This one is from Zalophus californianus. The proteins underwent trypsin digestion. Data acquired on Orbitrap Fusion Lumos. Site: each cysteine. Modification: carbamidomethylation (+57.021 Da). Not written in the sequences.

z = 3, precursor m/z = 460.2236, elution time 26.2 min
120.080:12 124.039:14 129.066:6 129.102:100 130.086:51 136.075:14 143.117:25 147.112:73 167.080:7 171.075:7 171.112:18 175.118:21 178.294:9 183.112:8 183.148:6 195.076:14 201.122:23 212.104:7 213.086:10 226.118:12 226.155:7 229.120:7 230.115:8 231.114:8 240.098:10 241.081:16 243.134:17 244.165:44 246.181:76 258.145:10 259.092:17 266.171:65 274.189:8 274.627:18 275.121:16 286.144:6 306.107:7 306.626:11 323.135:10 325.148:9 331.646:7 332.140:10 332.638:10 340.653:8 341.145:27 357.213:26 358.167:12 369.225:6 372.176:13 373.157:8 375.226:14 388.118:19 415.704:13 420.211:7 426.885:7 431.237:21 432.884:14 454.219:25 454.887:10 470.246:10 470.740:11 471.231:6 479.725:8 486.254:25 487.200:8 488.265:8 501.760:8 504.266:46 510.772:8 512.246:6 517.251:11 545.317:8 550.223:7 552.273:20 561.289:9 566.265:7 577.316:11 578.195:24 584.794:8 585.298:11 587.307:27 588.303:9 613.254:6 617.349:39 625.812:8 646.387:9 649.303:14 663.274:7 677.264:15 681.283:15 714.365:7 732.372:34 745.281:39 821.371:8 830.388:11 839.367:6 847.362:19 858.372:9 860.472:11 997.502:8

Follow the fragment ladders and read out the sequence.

The precursor at m/z 460.2236, charge 3+, has a neutral mass of 1377.649 Da.

From a start of water plus a proton (19.018), the y ions read from the C-terminal end:
y1 147.112: +128.094 = K
y2 246.181: +99.069 = V
y3 375.226: +129.045 = E
y4 504.266: +129.040 = E
y5 617.349: +113.083 = L/I
y6 732.372: +115.023 = D
y7 860.472: +128.100 = K
What is left from the last y ion to MH+: 518.18 = an unresolved gap

From these steps alone: <518.18>KDLEEVK. L = Leu or Ile.

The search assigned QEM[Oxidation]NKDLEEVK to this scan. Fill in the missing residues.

The gap of 518.18 is QEM[Oxidation]N, calculated 518.179.
Whole peptide: calculated 1377.645 Da, measured 1377.649.

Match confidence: confident, 99%
Labelled peaks: 129.102 (y1-H2O), 130.086 (y1-NH3), 147.112 (y1), 230.115 (a2), 240.098 (b2-H2O), 241.081 (b2-NH3), 246.181 (y2), 341.145 (b3-CH4SO), 357.213 (y3-H2O), 372.176 (int LEE), 375.226 (y3), 388.118 (b3-NH3), 454.219 (p-H2O^3), 486.254 (y4-H2O), 487.200 (int DLEE), 504.266 (y4), 552.273 (y9-H2O^2), 561.289 (y9^2), 617.349 (y5), 714.365 (y6-H2O), 732.372 (y6), 745.281 (b6-NH3), 858.372 (b7-NH3), 860.472 (y7)